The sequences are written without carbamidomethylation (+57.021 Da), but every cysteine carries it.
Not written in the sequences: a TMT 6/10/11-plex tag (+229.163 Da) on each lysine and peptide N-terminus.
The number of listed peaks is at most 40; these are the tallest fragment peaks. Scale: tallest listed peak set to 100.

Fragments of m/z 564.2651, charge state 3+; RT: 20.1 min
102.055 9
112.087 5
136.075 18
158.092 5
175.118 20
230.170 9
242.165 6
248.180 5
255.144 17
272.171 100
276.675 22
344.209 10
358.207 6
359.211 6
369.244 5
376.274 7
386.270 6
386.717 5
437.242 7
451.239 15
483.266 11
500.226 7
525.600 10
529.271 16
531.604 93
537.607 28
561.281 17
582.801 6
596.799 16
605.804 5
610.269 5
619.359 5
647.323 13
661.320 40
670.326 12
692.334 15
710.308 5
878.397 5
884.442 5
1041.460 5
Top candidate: RPS[Phospho]YGEYGAEPR - 99%
Mods: phosphorylation on S3 | Calculated mass: 1689.7715 Da | Share of listed intensity explained: 77% | Bond coverage: 9 of 11 | From protein: RNA binding motif protein 4.2 (rbm4.2, Q803F7) | Position in protein: 229-240 | Taxon: Danio rerio | Order taken from the database: G5-E6, A9-E10
Peaks accounted for:
ion	m/z
E immonium	102.055
R-17 immonium	112.087
Y immonium	136.075
y(1)-17	158.092
y(1)	175.118
tag ion	230.170
b(2)(2+)	242.165
y(2)-17	255.144
y(2)	272.171
b(3)-98(2+)	276.675
b(4)-98(2+)	358.207
b(1)	386.270
b(5)-98(2+)	386.717
b(6)-98(2+)	451.239
b(6)(2+)	500.226
y(5)	529.271
prec-98(3+)	531.604
b(8)-98(2+)	561.281
b(9)-98(2+)	596.799
b(8)(2+)	610.269
b(10)-98(2+)	661.320
y(6)	692.334
b(10)(2+)	710.308
y(8)	878.397
y(9)	1041.460

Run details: Sampled organism(s): Danio rerio. Recorded for this sample: material: liver; extract: IMAC phosphopeptide enrichment; tmt mix: wild type and elovl6 knockout livers. Proteolytic enzyme: trypsin. Spectra were recorded on Q Exactive Plus using HCD fragmentation.